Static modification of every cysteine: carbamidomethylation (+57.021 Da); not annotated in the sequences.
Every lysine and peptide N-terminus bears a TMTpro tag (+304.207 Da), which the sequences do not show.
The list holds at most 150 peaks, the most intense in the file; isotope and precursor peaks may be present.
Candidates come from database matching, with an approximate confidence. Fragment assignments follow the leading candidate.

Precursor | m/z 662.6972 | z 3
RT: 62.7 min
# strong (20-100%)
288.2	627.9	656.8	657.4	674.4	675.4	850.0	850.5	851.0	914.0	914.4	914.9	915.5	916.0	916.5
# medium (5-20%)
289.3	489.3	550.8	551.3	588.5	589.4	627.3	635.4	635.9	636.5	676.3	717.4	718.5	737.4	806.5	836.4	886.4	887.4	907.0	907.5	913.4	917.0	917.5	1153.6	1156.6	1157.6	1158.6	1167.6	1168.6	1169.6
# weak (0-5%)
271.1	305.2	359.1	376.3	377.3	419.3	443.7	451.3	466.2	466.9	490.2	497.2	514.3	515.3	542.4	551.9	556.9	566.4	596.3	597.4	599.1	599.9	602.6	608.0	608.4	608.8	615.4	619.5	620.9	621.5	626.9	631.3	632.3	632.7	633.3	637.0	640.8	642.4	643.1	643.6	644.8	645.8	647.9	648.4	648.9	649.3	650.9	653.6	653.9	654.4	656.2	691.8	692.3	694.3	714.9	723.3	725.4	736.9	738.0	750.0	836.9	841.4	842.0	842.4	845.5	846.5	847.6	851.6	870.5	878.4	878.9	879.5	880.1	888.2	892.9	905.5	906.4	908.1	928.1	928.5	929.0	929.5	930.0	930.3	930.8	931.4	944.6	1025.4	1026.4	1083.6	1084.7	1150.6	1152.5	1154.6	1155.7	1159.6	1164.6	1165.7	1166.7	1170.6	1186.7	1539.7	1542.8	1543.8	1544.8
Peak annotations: 288.2: y2; 514.3: y4; 674.4: y5; 886.4: y7; 443.7: y7^2; 635.4: y10^2; 376.3: b1; 489.3: b2; 588.5: b3; 717.4: b4; 845.5: b5; 944.6: b6; 550.8: b7^2; 737.4: b10^2; 850.0: b12^2; 907.0: b13^2; 377.3: b1+i; 490.2: b2+i; 515.3: y4+i; 675.4: y5+i; 718.5: b4+i; 846.5: b5+i
Best match: ALVEQVRPDCPELR (prob. 99%)
Calculated mass: 1985.0689 Da
Bonds covered: 11 of 13
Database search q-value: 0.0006
Taxon: Streptomyces formicae
Residues the ladder does not order: P8-D9, P11-E12

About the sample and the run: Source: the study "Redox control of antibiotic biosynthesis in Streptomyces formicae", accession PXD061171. Origin (species): Streptomyces formicae. The sample: material: whole-cell biomass; medium: SFM agar; time: 5 days growth. Digestion enzyme: trypsin. Instrument used: Orbitrap Eclipse. Fragmentation used: CID. The fragment scans are low resolution (about ±0.5 m/z).